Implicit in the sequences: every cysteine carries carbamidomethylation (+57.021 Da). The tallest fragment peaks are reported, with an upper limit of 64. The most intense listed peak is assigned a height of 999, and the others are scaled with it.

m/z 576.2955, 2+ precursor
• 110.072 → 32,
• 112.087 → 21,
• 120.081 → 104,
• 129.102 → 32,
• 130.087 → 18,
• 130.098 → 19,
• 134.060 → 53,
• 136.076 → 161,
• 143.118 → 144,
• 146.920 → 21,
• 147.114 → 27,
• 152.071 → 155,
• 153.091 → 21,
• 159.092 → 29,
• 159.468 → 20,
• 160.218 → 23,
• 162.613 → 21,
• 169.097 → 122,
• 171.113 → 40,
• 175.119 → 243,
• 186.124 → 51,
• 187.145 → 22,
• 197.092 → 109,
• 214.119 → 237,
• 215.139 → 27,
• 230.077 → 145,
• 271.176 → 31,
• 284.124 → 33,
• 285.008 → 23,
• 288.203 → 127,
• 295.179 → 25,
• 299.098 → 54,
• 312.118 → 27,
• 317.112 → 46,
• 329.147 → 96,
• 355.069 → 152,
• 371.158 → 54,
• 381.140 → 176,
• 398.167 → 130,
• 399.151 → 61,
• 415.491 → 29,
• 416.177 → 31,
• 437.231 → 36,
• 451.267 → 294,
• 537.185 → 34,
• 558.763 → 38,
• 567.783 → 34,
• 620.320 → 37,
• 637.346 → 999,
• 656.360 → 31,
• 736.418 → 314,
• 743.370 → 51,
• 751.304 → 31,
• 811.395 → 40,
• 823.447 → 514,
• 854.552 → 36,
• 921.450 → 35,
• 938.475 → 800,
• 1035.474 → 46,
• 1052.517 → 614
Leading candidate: VNDSVWYLR, confident, 99%
PTMs: none
Elemental formula: C53H78N14O15
Calculated mass: 1150.5771 Da
Matched intensity: 75%
Backbone bonds with an ion: 8 of 8
Protein's organism: Homo sapiens
Precursor neutral mass: 1150.576 Da
Matched peaks: 637.35: y4 | 938.48: y7 | 1052.52: y8 | 823.45: y6 | 736.42: y5 | 451.27: y3 | 175.12: y1 | 214.12: b2 | 136.08: imm(Y) | 230.08: internal-ND | 398.17: b4-H2O | 288.20: y2 | 197.09: b2-NH3 | 329.15: b3 | 399.15: b4-NH3 | 299.10: internal-NDS-H2O | 186.12: a2 | 317.11: internal-NDS | 620.32: y4-NH3 | 921.45: y7-NH3 | 567.78: precursor-NH3^2 | 271.18: y2-NH3 | 416.18: b4 | 159.09: imm(W) | 312.12: b3-NH3 | 112.09: imm(R-NH3)

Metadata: The sample originates from Homo sapiens. For these spectra the fragmentation method was HCD.